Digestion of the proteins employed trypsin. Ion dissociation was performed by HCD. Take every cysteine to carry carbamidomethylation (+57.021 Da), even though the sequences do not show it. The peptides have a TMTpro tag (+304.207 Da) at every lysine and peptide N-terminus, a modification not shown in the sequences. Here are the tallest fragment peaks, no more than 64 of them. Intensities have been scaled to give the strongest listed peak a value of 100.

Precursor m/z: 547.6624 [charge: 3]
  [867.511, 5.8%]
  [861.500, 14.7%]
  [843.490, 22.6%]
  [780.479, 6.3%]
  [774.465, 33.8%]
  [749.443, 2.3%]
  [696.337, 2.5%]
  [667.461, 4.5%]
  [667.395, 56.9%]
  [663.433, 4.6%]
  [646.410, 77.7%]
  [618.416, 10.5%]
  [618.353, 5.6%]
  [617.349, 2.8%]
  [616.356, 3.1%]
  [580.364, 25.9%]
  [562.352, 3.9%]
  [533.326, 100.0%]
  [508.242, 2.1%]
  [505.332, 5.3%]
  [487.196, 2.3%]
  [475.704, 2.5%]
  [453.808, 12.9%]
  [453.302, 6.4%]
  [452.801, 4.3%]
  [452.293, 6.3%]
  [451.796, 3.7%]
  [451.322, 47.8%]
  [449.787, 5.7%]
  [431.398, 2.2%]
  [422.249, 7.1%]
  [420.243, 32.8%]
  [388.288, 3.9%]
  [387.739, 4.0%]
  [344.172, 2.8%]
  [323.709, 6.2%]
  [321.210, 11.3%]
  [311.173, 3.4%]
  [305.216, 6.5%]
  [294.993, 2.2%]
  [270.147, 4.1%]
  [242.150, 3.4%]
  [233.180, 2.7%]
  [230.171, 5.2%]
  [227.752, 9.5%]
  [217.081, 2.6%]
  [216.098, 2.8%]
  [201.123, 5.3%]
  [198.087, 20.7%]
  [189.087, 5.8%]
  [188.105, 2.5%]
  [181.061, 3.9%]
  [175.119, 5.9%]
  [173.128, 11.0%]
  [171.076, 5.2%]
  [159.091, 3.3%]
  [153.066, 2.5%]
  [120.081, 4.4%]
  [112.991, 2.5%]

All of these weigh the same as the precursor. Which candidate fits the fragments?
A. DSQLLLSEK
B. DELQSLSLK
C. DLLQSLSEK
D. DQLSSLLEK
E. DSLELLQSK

Answer: C, DLLQSLSEK. The b and y ions that match come to 6 for A, 2 for B, 10 for C, 3 for D and 2 for E.

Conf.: high, 99%
Fragment matches: 533.326: b2; 646.410: b3; 667.395: y3; 451.322: y1; 774.465: b4; 420.243: b1; 580.364: y2; 843.490: b5-H2O; 198.087: internal QS-H2O; 861.500: b5; 173.128: internal SL-CO; 618.416: a3; 305.216: intact tag; 780.479: y4; 867.511: y5; 189.087: internal SE-CO; 201.123: internal SL; 505.332: a2; 562.352: y2-H2O; 242.150: internal LQ; 216.098: internal QS; 217.081: internal SE; 188.105: internal QS-CO